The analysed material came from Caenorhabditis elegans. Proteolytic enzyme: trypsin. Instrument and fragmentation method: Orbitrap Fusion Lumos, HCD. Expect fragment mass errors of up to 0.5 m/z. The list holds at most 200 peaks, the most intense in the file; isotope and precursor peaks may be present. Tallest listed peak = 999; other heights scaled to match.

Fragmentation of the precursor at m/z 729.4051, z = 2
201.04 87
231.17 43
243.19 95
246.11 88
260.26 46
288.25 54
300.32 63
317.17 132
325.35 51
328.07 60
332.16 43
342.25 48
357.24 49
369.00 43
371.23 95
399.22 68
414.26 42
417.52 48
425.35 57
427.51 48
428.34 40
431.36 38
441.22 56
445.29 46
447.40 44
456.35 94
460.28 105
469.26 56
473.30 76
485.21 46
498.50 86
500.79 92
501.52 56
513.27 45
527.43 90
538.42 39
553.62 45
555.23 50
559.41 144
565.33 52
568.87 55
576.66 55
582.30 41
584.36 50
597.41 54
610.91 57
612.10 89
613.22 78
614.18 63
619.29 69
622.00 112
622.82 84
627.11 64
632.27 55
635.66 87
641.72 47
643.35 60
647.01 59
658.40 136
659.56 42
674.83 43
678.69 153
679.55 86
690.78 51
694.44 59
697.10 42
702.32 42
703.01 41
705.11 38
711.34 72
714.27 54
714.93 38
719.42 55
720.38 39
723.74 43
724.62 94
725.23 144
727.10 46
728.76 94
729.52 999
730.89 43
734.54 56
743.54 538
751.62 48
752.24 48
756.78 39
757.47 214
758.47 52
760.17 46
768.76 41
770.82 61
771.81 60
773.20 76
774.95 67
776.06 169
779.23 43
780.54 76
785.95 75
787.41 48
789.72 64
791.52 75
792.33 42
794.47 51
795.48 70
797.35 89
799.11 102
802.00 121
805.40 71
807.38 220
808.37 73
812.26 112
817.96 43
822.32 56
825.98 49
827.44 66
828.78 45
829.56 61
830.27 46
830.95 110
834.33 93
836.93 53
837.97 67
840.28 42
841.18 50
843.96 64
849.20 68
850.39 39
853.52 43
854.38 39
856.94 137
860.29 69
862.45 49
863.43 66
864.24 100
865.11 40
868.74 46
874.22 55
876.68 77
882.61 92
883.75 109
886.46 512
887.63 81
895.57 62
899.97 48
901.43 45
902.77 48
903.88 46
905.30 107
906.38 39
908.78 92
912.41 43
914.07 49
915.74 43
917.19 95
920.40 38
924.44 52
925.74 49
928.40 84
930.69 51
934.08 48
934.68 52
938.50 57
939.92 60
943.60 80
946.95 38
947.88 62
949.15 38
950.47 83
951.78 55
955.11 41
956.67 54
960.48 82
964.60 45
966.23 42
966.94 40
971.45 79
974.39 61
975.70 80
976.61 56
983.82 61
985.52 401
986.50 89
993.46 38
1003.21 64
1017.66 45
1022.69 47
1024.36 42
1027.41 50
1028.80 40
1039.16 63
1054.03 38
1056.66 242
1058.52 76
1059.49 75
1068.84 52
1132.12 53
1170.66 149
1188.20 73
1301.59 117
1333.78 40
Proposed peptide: GVMNAVEVVVAELK (99%)
PTMs: none
Formula: C64H112N16O20S
Calculated monoisotopic mass: 1456.7960 Da
Bond coverage: 9 of 13
Source protein: Chaperonin homolog Hsp-60, mitochondrial (hsp-60, P50140)
Precursor neutral mass: 1456.796 Da
Peak identities: y2-17 243.19, y2 260.26, y3-18 371.23, y4 460.28, b5 473.30, b6-17 555.23, y5 559.41, y6 658.40, y6 13C 659.56, y7 757.47, y7 13C 758.47, y8 886.46, y8 13C 887.63, y9 985.52, y9 13C 986.50, y10 1056.66, y11 1170.66